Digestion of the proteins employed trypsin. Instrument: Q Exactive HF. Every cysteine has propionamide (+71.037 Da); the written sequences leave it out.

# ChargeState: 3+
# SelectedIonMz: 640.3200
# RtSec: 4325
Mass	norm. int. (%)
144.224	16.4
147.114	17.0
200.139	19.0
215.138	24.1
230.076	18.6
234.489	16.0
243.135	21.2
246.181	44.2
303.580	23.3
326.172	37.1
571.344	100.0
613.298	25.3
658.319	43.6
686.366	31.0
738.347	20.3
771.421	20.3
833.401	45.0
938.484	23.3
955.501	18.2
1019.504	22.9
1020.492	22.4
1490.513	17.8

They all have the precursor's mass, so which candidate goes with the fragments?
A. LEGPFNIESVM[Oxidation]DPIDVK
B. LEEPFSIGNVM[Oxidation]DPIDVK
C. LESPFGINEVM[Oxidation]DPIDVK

Choose A, LEGPFNIESVM[Oxidation]DPIDVK. Ion matches (b and y): 8 for A, 6 for B and 6 for C.

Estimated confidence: 99%
Fragment matches: {"571.344": "y5", "833.401": "y7", "246.181": "y2", "658.319": "b6", "326.172": "internal DPI", "686.366": "y6", "215.138": "a2", "1019.504": "y9", "243.135": "b2", "147.114": "y1"}